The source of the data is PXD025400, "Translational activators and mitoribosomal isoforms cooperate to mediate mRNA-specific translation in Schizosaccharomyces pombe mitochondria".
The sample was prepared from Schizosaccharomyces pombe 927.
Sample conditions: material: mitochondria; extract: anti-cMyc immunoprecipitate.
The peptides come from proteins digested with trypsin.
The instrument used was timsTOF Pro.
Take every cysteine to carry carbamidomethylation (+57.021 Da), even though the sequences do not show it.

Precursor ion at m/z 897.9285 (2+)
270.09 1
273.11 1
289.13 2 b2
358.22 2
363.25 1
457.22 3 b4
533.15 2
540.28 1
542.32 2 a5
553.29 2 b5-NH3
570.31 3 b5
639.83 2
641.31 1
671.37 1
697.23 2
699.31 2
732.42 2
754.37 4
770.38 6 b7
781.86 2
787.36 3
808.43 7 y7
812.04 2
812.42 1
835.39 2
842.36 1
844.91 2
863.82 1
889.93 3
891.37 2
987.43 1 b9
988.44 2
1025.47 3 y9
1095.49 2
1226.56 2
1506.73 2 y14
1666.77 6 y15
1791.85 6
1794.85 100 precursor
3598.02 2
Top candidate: KCPALEAGCPFTNTTK
Confidence: 0.90
Lower-ranked matches: none
Chemical formula: C76H123N21O25S2 | Precursor error: -0.9 ppm | Intensity explained: 72% | Bond coverage: 6 of 15 | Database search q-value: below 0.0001 | Protein's organism: Schizosaccharomyces pombe | Neutral mass: 1793.842 Da | Residues whose order the peaks leave open: P3-A4, E6-A7, G8-C9, P10-K16